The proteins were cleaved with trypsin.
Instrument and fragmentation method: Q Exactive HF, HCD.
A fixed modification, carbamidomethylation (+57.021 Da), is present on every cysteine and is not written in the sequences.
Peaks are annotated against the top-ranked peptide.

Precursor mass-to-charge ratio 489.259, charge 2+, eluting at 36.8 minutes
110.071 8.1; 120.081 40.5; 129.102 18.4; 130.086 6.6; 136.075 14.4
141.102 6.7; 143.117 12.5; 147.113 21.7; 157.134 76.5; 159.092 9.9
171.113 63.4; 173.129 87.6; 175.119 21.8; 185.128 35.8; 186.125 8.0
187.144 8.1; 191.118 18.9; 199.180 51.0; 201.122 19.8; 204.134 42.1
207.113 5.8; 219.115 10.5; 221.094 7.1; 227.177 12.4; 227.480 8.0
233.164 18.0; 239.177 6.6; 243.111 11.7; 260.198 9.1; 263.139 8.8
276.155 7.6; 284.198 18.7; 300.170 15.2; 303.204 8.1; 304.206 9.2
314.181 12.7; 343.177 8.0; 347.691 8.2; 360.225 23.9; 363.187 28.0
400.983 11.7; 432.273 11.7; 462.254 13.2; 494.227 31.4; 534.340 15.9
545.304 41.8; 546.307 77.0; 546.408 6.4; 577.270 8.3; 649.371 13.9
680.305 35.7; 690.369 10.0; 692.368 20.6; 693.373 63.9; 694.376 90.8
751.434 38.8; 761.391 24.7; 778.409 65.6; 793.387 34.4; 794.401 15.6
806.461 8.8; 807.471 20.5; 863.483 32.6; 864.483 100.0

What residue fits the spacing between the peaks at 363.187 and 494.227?
Here the gap is 131.040, a match for methionine (M) with its residue mass of 131.040.

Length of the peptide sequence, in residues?
The peptide has 8 residues.

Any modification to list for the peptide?
No, nothing to report.

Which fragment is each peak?
147.113: y1
276.155: y2
363.187: y3
494.227: y4
680.305: y5
793.387: y6
185.128: b2
129.102: y1-H2O
130.086: y1-NH3
157.134: a2
159.092: imm. W

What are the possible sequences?
AIIWMSEK
ID confidence: 0.99
Could also be: -